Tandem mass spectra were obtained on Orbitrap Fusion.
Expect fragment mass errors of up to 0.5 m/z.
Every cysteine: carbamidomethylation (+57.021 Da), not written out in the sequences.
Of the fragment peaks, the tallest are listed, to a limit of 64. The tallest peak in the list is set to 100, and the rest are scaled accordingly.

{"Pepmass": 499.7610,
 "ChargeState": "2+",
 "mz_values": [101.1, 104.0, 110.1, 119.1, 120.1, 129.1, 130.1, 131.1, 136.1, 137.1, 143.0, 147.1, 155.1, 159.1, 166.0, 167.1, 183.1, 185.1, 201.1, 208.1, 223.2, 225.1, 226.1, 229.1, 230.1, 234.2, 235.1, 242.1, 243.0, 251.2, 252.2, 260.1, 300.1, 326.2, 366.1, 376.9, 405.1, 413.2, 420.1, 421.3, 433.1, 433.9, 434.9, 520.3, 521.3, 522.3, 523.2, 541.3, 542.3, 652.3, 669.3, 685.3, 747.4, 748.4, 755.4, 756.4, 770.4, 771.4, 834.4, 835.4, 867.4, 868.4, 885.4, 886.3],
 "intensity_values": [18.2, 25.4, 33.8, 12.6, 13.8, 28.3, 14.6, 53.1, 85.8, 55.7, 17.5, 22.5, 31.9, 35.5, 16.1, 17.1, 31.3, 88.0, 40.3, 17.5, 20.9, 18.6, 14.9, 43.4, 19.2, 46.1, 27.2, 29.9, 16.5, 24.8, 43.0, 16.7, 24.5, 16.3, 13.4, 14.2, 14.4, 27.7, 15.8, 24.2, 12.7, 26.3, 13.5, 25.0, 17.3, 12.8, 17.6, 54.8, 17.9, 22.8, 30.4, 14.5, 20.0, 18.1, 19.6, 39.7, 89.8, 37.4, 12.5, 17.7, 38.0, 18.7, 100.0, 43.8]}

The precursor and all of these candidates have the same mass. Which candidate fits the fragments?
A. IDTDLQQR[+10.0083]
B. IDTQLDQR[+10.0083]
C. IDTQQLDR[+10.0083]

Answer: C
b and y ions matched: 5 for A, 6 for B and 8 for C.

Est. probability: 99%
Matched peaks: 885.4 = y7; 770.4 = y6; 185.1 = y1; 541.3 = y4; 886.3 = y7+i; 229.1 = b2; 201.1 = a2; 771.4 = y6+i; 669.3 = y5; 413.2 = y3; 300.1 = y2; 652.3 = y5-NH3; 542.3 = y4+i; 167.1 = y1-H2O